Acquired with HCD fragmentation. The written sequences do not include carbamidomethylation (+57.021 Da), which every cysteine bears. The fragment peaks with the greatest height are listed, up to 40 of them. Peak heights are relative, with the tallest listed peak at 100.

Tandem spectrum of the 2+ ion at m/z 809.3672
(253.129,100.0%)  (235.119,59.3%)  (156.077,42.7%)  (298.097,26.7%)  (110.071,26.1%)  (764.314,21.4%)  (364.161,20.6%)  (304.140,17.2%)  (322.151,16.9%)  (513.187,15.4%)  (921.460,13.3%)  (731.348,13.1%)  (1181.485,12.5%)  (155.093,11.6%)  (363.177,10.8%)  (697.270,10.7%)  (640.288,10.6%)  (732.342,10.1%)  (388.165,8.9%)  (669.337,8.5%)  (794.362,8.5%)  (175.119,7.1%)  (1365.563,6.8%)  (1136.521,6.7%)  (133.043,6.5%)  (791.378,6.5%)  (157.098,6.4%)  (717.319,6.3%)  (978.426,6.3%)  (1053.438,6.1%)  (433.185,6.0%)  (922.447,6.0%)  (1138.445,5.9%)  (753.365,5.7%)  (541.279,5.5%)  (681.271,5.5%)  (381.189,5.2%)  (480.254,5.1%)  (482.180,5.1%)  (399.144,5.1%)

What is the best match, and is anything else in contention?
SPHCTNPALCVQPH (0.99)

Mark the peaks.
{"110.071": "imm(H)", "133.043": "imm(C(cam))", "156.077": "y1", "157.098": "a2", "235.119": "y2-H2O", "253.129": "y2", "298.097": "HC internal", "304.140": "b3-H2O", "322.151": "b3", "363.177": "y3-H2O", "364.161": "y3-NH3", "381.189": "y3", "388.165": "CVQ internal", "399.144": "HCT internal", "433.185": "b8 2+", "480.254": "y4", "482.180": "b4", "513.187": "HCTN internal", "541.279": "PALCV internal", "640.288": "y5", "669.337": "PALCVQ internal", "697.270": "b6", "717.319": "y12 2+", "753.365": "y6", "921.460": "y8"}

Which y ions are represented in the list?
y1, y2, y3, y4, y5, y6, y8 and y12.

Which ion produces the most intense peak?
The ion y2 gives the peak at m/z 253.129; it corresponds to the last 2 residues (PH), charge 1+.